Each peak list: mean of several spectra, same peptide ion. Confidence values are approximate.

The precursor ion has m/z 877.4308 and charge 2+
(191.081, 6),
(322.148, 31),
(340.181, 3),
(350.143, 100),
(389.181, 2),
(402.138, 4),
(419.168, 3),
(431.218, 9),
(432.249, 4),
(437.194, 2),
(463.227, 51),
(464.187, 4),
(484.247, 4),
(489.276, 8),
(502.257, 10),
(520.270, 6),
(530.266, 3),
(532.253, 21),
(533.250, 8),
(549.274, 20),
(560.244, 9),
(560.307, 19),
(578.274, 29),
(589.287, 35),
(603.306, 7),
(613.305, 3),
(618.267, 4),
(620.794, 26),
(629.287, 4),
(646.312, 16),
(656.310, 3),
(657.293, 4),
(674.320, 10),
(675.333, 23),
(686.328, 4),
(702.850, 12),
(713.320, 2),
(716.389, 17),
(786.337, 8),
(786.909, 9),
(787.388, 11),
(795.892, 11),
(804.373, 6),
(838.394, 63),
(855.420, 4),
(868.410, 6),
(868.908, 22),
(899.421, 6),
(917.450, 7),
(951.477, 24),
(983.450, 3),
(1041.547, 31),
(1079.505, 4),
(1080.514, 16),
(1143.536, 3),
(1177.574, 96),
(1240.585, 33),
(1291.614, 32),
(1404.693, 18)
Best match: YWLNPEIYDAGGLSR (secure)
Formula: C81H116N20O24
Calculated mass: 1752.8471 Da
Matched intensity: 70%
Order taken from the database: G12-R15
Peak annotations:
322.148 a2
340.181 internal PEI
350.143 b2
432.249 y4
463.227 b3
489.276 y5
532.253 y10-NH3^2+
560.244 b4-NH3
560.307 y6
589.287 y11^2+
618.267 internal PEIYD
646.312 y12^2+
656.310 b5-H2O
657.293 b5-NH3
674.320 b5
675.333 y7
702.850 y13^2+
786.337 b6-NH3
795.892 y14^2+
838.394 y8
868.410 parent-H2O^2+
868.908 parent-NH3^2+
899.421 b7-NH3
951.477 y9
1079.505 b8
1080.514 y10
1177.574 y11
1291.614 y12
1404.693 y13

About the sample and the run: The specimen is from Zea mays. Fragmentation mode: CID.